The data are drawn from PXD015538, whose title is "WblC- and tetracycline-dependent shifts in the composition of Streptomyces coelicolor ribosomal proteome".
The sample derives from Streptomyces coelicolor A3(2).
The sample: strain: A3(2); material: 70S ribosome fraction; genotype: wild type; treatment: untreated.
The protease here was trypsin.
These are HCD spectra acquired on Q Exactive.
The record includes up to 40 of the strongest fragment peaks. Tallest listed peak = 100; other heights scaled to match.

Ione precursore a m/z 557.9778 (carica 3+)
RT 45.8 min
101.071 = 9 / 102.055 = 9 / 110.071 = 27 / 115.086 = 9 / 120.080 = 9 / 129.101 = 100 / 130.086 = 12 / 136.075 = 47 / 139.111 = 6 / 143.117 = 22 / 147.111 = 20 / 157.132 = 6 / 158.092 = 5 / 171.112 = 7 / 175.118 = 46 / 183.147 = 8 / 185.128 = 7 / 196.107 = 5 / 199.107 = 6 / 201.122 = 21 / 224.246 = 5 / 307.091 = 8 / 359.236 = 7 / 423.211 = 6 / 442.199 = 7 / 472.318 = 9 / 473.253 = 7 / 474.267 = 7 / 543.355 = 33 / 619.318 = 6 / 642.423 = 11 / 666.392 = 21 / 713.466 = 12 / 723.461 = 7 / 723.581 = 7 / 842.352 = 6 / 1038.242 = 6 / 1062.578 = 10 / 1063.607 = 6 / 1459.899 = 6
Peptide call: NPEIRPHDAVALLAR
Match probability: 0.99
Other contenders: none
Chemical formula: C73H122N24O21 | Mass error: -6.0 ppm | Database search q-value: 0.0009 | Protein: non-specific serine/threonine protein kinase (pkaF, Q9S2N3) | Observed mass: 1670.912 Da | Order taken from the database: N1-E3, I4-D8, L13-A14
Marked peaks:
102.055,immonium E
110.071,immonium H
158.092,y1-NH3
175.118,y1
359.236,y3
472.318,y4
474.267,y9-H2O^2
543.355,y5
642.423,y6
666.392,y12^2
713.466,y7